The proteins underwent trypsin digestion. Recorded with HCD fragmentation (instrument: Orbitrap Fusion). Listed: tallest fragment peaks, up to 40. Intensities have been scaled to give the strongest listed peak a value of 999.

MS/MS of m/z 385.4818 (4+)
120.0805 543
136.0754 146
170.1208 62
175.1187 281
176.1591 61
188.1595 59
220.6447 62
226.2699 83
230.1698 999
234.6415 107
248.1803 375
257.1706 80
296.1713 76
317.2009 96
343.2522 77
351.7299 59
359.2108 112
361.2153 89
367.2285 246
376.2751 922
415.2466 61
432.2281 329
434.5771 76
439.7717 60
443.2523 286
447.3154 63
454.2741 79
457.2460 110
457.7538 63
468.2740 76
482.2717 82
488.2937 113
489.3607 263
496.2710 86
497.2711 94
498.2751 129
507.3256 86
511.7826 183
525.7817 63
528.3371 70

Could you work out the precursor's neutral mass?
The neutral mass is 1537.898 Da, from (m/z − 1.00728) × 4.

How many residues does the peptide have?
Its length is 9 residues.

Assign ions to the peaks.
* 230.1698 = tag ion
* 317.2009 = b1
* 376.2751 = y1
* 432.2281 = b2
* 457.2460 = b6^2+
* 482.2717 = int ERPV
* 489.3607 = y2
* 525.7817 = b7^2+

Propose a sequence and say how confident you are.
[TMT6plex]-SDERPVHIK[TMT6plex]
Probability: 98%
Other contenders: none in contention

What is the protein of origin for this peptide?
E3 ubiquitin-protein ligase TRIM33 (TRIM33, Q9UPN9), residues 1119 to 1127.

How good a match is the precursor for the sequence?
The calculated m/z is 385.4818, so the error is -0.1 ppm.